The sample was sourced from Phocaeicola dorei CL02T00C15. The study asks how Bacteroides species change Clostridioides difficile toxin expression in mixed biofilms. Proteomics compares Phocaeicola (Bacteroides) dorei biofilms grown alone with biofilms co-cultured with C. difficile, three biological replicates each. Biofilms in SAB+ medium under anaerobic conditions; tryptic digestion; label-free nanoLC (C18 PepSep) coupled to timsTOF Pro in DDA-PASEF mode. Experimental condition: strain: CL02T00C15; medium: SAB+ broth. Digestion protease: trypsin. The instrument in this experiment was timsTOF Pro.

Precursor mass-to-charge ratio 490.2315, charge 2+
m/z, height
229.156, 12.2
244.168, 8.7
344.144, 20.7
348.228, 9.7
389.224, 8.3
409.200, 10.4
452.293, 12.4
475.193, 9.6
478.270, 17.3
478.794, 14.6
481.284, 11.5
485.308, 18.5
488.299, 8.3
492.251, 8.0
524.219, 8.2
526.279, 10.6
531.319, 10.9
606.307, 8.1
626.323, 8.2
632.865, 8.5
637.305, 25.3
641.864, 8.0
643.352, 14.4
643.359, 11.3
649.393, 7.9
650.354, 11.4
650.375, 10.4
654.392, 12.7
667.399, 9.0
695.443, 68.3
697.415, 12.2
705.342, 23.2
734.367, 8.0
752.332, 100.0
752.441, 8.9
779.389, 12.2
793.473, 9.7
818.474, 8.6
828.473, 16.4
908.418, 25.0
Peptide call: AGVDIDMMK
Reliability: 99%
Other possibilities: none close
PTMs: none
Elemental formula: C40H70N10O14S2
Calculated mass: 978.4514 Da
Intensity explained: 30%
Bond coverage: 5 of 8
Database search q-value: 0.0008
Protein match: 3'-5' exonuclease (CE91St7_32860, A0A076J7G2)
Position in protein: 110-118
Measured neutral mass: 978.448 Da
Residues whose order the peaks leave open: G2-V3, M7-K9
Peaks accounted for:
409.200	y3 +MMK
524.219	y4 +D
637.305	y5 +I
752.332	y6 +D
908.418	y8 +GV
344.144	int DID